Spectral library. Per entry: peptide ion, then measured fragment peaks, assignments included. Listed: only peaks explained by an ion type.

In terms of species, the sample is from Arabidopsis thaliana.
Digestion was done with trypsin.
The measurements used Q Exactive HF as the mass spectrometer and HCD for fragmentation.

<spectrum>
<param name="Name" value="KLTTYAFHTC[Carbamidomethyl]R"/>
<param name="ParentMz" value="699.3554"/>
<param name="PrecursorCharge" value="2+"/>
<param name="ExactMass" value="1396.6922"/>
<masses>158.092 175.119 224.175 242.186 436.199 573.255 578.765 690.350 720.326 791.367 954.426 1055.473 1139.501 1156.521 1269.604</masses>
<heights>0.090 0.438 0.078 0.167 0.115 0.230 0.138 0.170 0.337 0.518 0.478 0.499 0.086 1.000 0.324</heights>
<ion>"y1-NH3" "y1" "b2-H2O" "b2" "y3" "y4" "y9^2" "precursor-H2O^2" "y5" "y6" "y7" "y8" "y9-NH3" "y9" "y10"</ion>
</spectrum>
Chance of being right: 99%

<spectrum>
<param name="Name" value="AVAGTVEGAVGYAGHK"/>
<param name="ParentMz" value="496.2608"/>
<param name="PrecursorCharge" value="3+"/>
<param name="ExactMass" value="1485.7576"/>
<masses>143.118 147.112 159.077 171.113 173.128 187.071 195.088 201.123 212.103 229.118 230.113 242.149 258.109 284.172 286.140 329.180 341.194 412.230 485.742 575.295 586.283 614.306 632.315 667.340 685.344 731.383 802.418 859.441 970.474 988.485 1087.550</masses>
<heights>1.000 0.040 0.054 0.401 0.137 0.035 0.060 0.074 0.179 0.064 0.163 0.033 0.035 0.101 0.039 0.047 0.130 0.167 0.039 0.086 0.052 0.063 0.524 0.052 0.045 0.270 0.112 0.529 0.144 0.458 0.068</heights>
<ion>"a2" "y1" "internal-GT" "b2" "internal-TV-CO" "internal-EG" "internal-GH" "internal-TV" "internal-AGT-H2O" "internal-VE" "internal-AGT" "b3" "internal-EGA" "y2" "internal-VEG" "internal-VAGT" "y3" "y4" "y10-H2O^2" "y5" "y12-NH3^2" "y13-H2O^2" "y6" "b8-H2O" "b8" "y7" "y8" "y9" "y10-H2O" "y10" "y11"</ion>
</spectrum>
Chance of being right: 99%

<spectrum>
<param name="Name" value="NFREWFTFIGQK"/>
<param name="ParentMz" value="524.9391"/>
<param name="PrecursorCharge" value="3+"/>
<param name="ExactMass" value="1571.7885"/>
<masses>147.113 159.092 186.088 221.128 231.113 233.165 234.124 244.111 249.123 257.161 258.145 261.160 275.172 299.172 332.193 445.277 519.268 530.232 547.262 592.347 619.299 656.347 693.393 705.347 716.317 733.340 840.467 852.415 880.409 963.447 981.460 1128.529</masses>
<heights>0.353 0.410 0.130 0.363 0.087 0.231 0.199 0.096 0.225 0.102 0.193 0.146 0.104 0.082 1.000 0.719 0.119 0.081 0.327 0.702 0.064 0.081 0.793 0.301 0.169 0.593 0.145 0.224 0.305 0.152 0.143 0.081</heights>
<ion>"y1" "imm. W" "internal-GQ" "internal-FT-CO" "internal-FT-H2O" "internal-FI-CO" "a2" "b2-H2O" "internal-FT" "y2-H2O" "y2-NH3" "internal-FI" "y2" "internal-IGQ" "y3" "y4" "a4" "b4-NH3" "b4" "y5" "internal-FREW" "y10^2" "y6" "a5" "b5-NH3" "b5" "y7" "a6" "b6" "b7-H2O" "b7" "b8"</ion>
</spectrum>
Chance of being right: 99%

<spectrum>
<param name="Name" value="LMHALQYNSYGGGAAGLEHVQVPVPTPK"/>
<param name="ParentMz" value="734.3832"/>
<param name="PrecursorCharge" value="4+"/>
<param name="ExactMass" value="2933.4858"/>
<masses>147.113 169.134 197.129 217.134 226.155 244.166 245.129 278.114 382.191 424.257 442.270 453.228 521.243 529.758 566.314 638.389 694.371 700.900 736.419 828.956 857.464 865.521 939.000 964.590 971.479 982.513 1040.497 1058.511 1101.642 1230.685</masses>
<heights>0.178 0.208 0.140 0.177 0.116 0.717 0.129 0.116 0.148 0.299 0.362 0.198 0.198 0.119 0.220 0.407 0.379 0.214 0.217 0.267 1.000 0.153 0.143 0.140 0.169 0.108 0.239 0.248 0.174 0.115</heights>
<ion>"y1" "internal-VP-CO" "internal-VP" "a2" "y2-H2O" "y2" "b2" "internal-YN" "b3" "y4-H2O" "y4" "b4" "b9-NH3^2" "b9^2" "b5" "y6" "b6" "y13^2" "y14^2" "y17^2" "y18^2" "y8" "y19^2" "y9" "b8" "y20^2" "b9-H2O" "b9" "y10" "y11"</ion>
</spectrum>
Chance of being right: 99%

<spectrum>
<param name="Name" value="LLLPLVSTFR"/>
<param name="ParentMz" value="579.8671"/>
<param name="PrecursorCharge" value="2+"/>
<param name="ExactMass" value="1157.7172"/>
<masses>175.119 183.149 199.180 211.144 227.175 305.160 310.213 322.188 340.259 410.240 423.233 466.781 510.266 609.336 722.420 801.463 802.447 819.472 932.557 1045.649</masses>
<heights>0.083 0.203 0.389 0.244 0.466 0.017 0.033 0.046 0.019 0.216 0.019 0.026 0.135 0.278 0.158 0.028 0.041 1.000 0.184 0.028</heights>
<ion>"y1" "internal-LP-CO" "a2" "internal-LP" "b2" "y2-NH3" "internal-PLV" "y2" "b3" "y7^2" "y3" "y8^2" "y4" "y5" "y6" "y7-H2O" "y7-NH3" "y7" "y8" "y9"</ion>
</spectrum>
Chance of being right: 99%